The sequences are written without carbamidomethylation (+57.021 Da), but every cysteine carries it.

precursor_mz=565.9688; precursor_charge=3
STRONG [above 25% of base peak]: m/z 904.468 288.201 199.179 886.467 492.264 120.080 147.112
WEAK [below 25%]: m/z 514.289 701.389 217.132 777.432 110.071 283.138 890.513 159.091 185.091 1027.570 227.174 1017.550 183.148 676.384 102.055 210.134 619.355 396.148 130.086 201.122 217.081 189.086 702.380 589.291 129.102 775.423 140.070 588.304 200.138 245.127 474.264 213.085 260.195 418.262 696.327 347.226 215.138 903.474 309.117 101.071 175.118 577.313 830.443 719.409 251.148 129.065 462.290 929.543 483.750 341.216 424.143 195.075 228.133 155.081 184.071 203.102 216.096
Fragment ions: [(147.112, "y1"), (514.289, "y9++"), (777.432, "y7"), (110.071, "imm. H"), (890.513, "y8"), (1027.570, "y9"), (676.384, "y6"), (102.055, "a1"), (619.355, "y11++"), (130.086, "y1-NH3"), (129.102, "y1-H2O"), (213.085, "b2-H2O"), (260.195, "y2"), (577.313, "y5"), (462.290, "y4"), (203.102, "a2")]
Proposed peptides: {"ETNNPIHLTVDTTLK": "99%"}
Formula: C73H122N20O26
Mass error: +0.4 ppm
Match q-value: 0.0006
Neutral mass: 1694.885 Da
Likely interfering peptide: FPGQLNADLR (2+, m/z 565.80): y1 175.118, b2 245.127, y2 288.201, y4 474.264, y5 588.304, y6 701.389, y8 886.467

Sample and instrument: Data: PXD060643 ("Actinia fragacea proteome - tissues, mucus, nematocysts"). Source organism: Actinia fragacea. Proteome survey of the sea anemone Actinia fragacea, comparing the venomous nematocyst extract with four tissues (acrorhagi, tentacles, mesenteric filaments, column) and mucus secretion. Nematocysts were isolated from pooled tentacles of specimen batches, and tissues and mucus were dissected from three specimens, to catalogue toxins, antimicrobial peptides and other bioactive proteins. The sample: extract: SDT buffer protein extract, trypsin digest. Proteolysis was carried out with trypsin. Recorded on Q Exactive HF.